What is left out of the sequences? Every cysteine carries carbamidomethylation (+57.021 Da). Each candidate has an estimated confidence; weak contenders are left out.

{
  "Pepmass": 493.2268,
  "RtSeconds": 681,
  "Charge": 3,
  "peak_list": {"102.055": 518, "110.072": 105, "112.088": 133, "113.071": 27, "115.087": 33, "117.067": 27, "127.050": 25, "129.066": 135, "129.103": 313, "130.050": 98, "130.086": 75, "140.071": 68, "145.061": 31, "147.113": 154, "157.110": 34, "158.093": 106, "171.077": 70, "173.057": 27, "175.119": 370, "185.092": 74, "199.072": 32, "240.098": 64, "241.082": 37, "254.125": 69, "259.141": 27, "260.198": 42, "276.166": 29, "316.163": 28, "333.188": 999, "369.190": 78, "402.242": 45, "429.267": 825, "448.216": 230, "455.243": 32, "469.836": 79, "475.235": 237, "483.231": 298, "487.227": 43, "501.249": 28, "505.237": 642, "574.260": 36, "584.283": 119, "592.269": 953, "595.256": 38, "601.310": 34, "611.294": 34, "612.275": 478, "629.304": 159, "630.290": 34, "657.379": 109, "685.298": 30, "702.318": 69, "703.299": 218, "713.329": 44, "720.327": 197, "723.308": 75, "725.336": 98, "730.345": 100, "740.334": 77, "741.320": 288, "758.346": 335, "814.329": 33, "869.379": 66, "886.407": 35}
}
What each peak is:
- 175.12: y1+ +R
- 276.17: y2+ +T
- 333.19: y3+ +G
- 448.22: y4+ +D
- 505.24: y5+ +G
- 592.27: y6+ +S
- 720.33: y7+ +Q
- 629.30: b5+
- 758.35: b6+ +E
- 886.41: b7+ +Q
- 157.11: y1-H2O+
- 158.09: y1-NH3+
- 259.14: y2-NH3+
- 316.16: y3-NH3+
- 574.26: y6-H2O+
- 702.32: y7-H2O+
- 703.30: y7-NH3+
- 369.19: b3-NH3+
- 483.23: b4-NH3+
- 611.29: b5-H2O+
- 612.28: b5-NH3+
- 740.33: b6-H2O+
- 741.32: b6-NH3+
- 869.38: b7-NH3+
- 601.31: a5+
- 730.35: a6+
- 117.07: internal-SG-CO
- 127.05: internal-SG-H2O
- 145.06: internal-SG
- 173.06: internal-GD
- 102.06: imm E
- 112.09: imm R-NH3
Possible peptides:
1. QTRNEEQSGDGTR [confident, 99%]
Modified residues: none
Elemental formula: C55H92N22O26
Share of listed intensity explained: 67%
Bonds covered: 8 of 12
From protein: Filaggrin (FLG, P20930)
Position in protein: 570-582
Taxon: Homo sapiens
Precursor neutral mass: 1476.659 Da
Order taken from the database: Q1-E5

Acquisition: The sample analysed here came from Homo sapiens. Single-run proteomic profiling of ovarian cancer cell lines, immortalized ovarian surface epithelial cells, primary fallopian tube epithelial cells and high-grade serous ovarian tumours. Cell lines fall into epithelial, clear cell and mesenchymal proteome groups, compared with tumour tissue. Sample details: material: cell line; strain: OVCAR3. Proteins were cut into peptides with trypsin. Dissociation method: HCD.